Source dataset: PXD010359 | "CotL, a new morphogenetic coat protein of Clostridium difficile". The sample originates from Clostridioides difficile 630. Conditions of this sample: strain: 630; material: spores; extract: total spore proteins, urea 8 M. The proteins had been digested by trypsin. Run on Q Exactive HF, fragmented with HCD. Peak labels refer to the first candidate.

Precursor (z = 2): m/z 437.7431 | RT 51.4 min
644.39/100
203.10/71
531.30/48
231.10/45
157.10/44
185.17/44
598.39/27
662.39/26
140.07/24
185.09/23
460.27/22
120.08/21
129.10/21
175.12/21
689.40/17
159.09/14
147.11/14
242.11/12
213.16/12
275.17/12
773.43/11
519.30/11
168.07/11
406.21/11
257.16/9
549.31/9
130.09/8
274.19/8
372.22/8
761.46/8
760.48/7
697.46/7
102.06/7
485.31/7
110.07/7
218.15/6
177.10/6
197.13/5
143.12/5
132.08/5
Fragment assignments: 644.39 = y5; 203.10 = a2; 531.30 = y4; 231.10 = b2; 460.27 = y3; 175.12 = y1; 159.09 = immonium W; 773.43 = y6; 257.16 = y2-NH3; 274.19 = y2; 102.06 = immonium E
First choice: TELAWVR (0.99)
Mods: none | Theoretical neutral mass: 873.4709 Da | Matched intensity: 46%